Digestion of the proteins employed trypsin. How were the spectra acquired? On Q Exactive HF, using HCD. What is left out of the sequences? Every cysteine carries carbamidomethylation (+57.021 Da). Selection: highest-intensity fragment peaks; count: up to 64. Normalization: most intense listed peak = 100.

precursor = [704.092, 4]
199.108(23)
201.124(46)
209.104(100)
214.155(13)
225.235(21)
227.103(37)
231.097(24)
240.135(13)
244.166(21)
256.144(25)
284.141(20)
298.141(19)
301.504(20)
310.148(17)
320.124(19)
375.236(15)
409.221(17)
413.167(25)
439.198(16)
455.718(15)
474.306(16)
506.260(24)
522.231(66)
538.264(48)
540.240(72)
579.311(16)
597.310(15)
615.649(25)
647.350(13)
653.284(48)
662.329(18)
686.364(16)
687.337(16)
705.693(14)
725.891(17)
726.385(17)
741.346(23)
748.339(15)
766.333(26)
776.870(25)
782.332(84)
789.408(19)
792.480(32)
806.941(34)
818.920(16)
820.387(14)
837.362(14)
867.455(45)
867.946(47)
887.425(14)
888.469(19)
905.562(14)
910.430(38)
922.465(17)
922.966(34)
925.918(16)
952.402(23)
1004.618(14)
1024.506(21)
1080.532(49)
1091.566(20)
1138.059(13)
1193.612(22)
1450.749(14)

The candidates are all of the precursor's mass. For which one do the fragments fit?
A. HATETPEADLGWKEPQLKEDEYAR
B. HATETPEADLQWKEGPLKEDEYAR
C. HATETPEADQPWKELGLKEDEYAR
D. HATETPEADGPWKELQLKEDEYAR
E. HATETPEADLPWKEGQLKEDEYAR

C, sequence HATETPEADQPWKELGLKEDEYAR. b and y ions matched in the spectrum: 14 for A, 14 for B, 21 for C, 14 for D and 14 for E.

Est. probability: 99%
Peak assignments:
internal TP: 199.108
b2: 209.104
internal PE: 227.103
internal TE: 231.097
internal PW-CO: 256.144
internal PW: 284.141
internal PEA: 298.141
b3: 310.148
y3: 409.221
internal PEAD: 413.167
b4: 439.198
y7++: 455.718
b5-H2O: 522.231
y4: 538.264
b5: 540.240
y10++: 597.310
y5: 653.284
y12++: 725.891
b7-H2O: 748.339
b7: 766.333
y6: 782.332
y13++: 818.920
b8: 837.362
y14++: 867.455
b16-NH3++: 887.425
y7: 910.430
y15-H2O++: 922.465
y15-NH3++: 922.966
b9: 952.402
y17++: 1024.506
y9: 1080.532
y10: 1193.612
y12: 1450.749